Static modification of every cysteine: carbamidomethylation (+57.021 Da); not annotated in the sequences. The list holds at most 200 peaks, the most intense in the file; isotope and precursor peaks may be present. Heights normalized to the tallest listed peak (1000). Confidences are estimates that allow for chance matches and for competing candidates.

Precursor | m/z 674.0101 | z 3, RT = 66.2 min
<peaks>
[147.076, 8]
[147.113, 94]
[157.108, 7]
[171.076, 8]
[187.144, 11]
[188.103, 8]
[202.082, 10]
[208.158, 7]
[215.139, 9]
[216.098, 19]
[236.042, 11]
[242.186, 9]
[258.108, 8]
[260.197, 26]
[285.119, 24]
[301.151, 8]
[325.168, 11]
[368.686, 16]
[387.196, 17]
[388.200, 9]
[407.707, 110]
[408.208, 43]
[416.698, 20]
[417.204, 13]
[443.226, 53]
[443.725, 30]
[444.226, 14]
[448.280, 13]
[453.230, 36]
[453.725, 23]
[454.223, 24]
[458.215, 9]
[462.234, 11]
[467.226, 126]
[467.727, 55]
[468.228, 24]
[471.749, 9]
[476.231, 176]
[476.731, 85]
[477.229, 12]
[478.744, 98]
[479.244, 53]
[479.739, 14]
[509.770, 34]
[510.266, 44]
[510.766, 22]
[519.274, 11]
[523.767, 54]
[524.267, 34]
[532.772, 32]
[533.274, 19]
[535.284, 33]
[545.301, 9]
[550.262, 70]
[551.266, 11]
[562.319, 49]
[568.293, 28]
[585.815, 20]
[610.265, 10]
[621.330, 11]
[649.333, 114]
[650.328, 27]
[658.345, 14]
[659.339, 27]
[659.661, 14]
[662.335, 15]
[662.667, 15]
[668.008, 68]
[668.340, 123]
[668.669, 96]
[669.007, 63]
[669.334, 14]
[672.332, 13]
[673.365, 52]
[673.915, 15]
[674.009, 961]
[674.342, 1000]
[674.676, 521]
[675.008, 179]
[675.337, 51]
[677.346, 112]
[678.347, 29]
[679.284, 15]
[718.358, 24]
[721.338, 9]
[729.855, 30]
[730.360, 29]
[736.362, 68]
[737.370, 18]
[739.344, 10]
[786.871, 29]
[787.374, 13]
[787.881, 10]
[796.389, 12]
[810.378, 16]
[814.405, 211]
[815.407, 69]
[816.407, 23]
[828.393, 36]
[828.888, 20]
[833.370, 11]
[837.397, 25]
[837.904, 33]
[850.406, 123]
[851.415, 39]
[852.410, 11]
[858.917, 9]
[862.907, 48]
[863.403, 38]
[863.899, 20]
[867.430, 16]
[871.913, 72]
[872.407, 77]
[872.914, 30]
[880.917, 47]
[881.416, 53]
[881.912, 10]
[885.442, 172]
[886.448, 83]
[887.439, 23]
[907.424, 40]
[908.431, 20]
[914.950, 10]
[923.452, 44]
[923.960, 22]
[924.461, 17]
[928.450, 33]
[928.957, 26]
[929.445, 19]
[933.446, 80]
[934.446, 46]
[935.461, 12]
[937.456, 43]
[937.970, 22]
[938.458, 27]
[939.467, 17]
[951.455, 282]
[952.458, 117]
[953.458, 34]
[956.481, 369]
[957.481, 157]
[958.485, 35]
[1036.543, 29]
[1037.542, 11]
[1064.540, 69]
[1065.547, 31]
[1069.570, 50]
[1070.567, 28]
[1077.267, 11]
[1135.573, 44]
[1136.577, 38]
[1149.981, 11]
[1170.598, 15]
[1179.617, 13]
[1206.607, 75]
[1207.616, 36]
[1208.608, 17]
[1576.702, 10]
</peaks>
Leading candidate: RTEYVSNTIAAHDNTSLK, very strong, 99%
Chemical formula: C85H138N26O31 | Precursor mass error: +3.1 ppm | Intensity explained: 89% | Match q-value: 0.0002 | Protein match: RNA polymerase II-associated protein 1 (PAF1, P38351) | Location: 120-137 | Residues whose order the peaks leave open: R1-E3
Matched peaks: 147.113 -> y1, 187.144 -> internal TI-CO, 188.103 -> internal NT-CO, 202.082 -> internal SN, 215.139 -> internal TI, 216.098 -> internal NT, 242.186 -> y2-H2O, 260.197 -> y2, 301.151 -> internal VSN, 325.168 -> b5(2+), 368.686 -> b6(2+), 387.196 -> b3, 388.200 -> b3 iso1, 407.707 -> y7(2+), 408.208 -> y7(2+) iso1, 416.698 -> b7-H2O(2+), 417.204 -> b7-H2O(2+) iso1, 443.226 -> y8(2+), 443.725 -> y8(2+) iso1, 444.226 -> y8(2+) iso2, 448.280 -> y4, 467.226 -> b8-H2O(2+), 467.727 -> b8-H2O(2+) iso1, 468.228 -> b8-H2O(2+) iso2, 476.231 -> b8(2+), 476.731 -> b8(2+) iso1, 477.229 -> b8(2+) iso2, 478.744 -> y9(2+), 479.244 -> y9(2+) iso1, 523.767 -> b9-H2O(2+), 524.267 -> b9-H2O(2+) iso1, 532.772 -> b9(2+), 533.274 -> b9(2+) iso1, 535.284 -> y10(2+), 545.301 -> y5-NH3, 550.262 -> b4, 551.266 -> b4 iso1, 562.319 -> y5, 568.293 -> b10(2+), 585.815 -> y11(2+), 649.333 -> b5, 659.339 -> y6-H2O, 668.008 -> precursor-H2O(3+), 668.340 -> precursor-NH3(3+), 668.669 -> precursor-NH3(3+) iso1, 669.007 -> precursor-NH3(3+) iso2, 672.332 -> b12(2+), 674.009 -> precursor(3+), 674.342 -> precursor(3+) iso1, 674.676 -> precursor(3+) iso2, 675.008 -> precursor(3+) iso3, 677.346 -> y6, 678.347 -> y6 iso1, 718.358 -> b6-H2O, 721.338 -> b13-NH3(2+), 729.855 -> b13(2+), 730.360 -> b13(2+) iso1, 736.362 -> b6, 737.370 -> b6 iso1, 786.871 -> b14(2+), 787.374 -> b14(2+) iso1, 787.881 -> b14(2+) iso2, 796.389 -> y7-H2O, 814.405 -> y7, 815.407 -> y7 iso1, 816.407 -> y7 iso2, 828.393 -> b15-H2O(2+), 828.888 -> b15-H2O(2+) iso1, 833.370 -> b7-NH3, 837.397 -> b15(2+), 837.904 -> b15(2+) iso1, 850.406 -> b7, 851.415 -> b7 iso1, 867.430 -> y8-H2O, 871.913 -> b16-H2O(2+), 872.407 -> b16-H2O(2+) iso1, 872.914 -> b16-H2O(2+) iso2, 880.917 -> b16(2+), 881.416 -> b16(2+) iso1, 881.912 -> b16(2+) iso2, 885.442 -> y8, 886.448 -> y8 iso1, 923.452 -> y17-H2O(2+), 923.960 -> y17-H2O(2+) iso1, 924.461 -> y17-H2O(2+) iso2, 928.450 -> b17-H2O(2+), 928.957 -> b17-H2O(2+) iso1, 933.446 -> b8-H2O, 934.446 -> b8-H2O iso1, 937.456 -> b17(2+), 951.455 -> b8, 952.458 -> b8 iso1, 953.458 -> b8 iso2, 956.481 -> y9, 957.481 -> y9 iso1, 958.485 -> y9 iso2, 1036.543 -> a9, 1037.542 -> a9 iso1, 1064.540 -> b9, 1065.547 -> b9 iso1, 1069.570 -> y10, 1070.567 -> y10 iso1, 1135.573 -> b10, 1136.577 -> b10 iso1, 1170.598 -> y11, 1206.607 -> b11, 1207.616 -> b11 iso1

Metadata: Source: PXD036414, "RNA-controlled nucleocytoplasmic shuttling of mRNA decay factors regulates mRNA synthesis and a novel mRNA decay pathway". Species sampled: Saccharomyces cerevisiae. The sample: treatment: anti-FLAG pull-down (bait Xrn1-FLAG); extract: SDS-PAGE in-gel tryptic digest. Cleavage enzyme: trypsin. The spectra come from Q Exactive, and fragmentation was by HCD.